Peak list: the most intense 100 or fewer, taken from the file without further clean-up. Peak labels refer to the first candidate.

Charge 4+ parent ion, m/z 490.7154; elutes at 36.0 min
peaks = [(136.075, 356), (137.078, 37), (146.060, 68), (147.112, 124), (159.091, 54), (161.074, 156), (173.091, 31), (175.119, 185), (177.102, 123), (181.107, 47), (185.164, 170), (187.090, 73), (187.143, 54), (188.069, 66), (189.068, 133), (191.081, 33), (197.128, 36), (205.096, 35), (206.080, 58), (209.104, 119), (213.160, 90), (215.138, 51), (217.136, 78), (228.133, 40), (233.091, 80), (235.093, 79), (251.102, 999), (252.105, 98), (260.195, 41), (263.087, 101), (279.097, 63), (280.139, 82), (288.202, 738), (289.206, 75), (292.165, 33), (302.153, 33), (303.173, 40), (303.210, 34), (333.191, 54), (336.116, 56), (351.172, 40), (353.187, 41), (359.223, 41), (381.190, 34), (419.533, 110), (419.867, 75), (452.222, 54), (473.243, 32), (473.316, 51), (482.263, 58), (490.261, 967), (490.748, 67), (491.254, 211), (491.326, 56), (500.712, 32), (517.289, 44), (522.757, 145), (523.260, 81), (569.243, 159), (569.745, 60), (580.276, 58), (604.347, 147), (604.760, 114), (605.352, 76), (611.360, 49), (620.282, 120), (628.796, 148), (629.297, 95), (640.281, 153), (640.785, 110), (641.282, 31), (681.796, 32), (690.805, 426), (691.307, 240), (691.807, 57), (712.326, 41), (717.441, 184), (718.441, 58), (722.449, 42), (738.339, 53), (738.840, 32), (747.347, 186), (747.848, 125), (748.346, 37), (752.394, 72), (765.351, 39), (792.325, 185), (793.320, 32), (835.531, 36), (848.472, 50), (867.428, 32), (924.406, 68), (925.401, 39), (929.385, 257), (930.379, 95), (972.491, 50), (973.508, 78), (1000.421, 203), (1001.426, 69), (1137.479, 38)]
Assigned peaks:
ion	m/z
y1	175.119
y2	303.173
y5	620.282
y7	792.325
y8	929.385
y9	1000.421
y9^2	500.712
y10	1137.479
y10^2	569.243
y11^2	604.760
y12^2	640.281
y13^2	690.805
y14^2	747.347
b2	279.097
b3	336.116
y13-18^2	681.796
y14-18^2	738.339
a2	251.102
int GM-28	161.074
int TA	173.091
int AH-28	181.107
int LT-28	187.143
int GM	189.068
int LT-18	197.128
int AH	209.104
int LT	215.138
int AAH	280.139
int GML	302.153
Imm-Y	136.075
Imm-Y iso1	137.078
a2 iso1	252.105
y10^2 iso1	569.745
y12^2 iso1	640.785
y12^2 iso2	641.282
y13^2 iso1	691.307
y13^2 iso2	691.807
y14-18^2 iso1	738.840
y14^2 iso1	747.848
y14^2 iso2	748.346
y9 iso1	1001.426
Likeliest peptide: DYGMLTAAHAHGDEGMQR
Reliability: 99%
PTMs: none; Molecular formula: C80H122N26O28S2; Theoretical neutral mass: 1958.8363 Da; Error: -2.0 ppm; Bonds covered: 13 of 17; Observed mass: 1958.832 Da

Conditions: Species of origin: Maribacter sp. MAR_2009_72. Sample conditions: strain: MAR_2009_72 (DSM 29384); material: cells; medium: HaHa_100V with 0.3 g/L casamino acids; treatment: galactose; dose: 2 g/L; time: harvest at OD600 0.25. Digestion protease: trypsin. The instrument in this experiment was Q Exactive HF; ions were fragmented by HCD.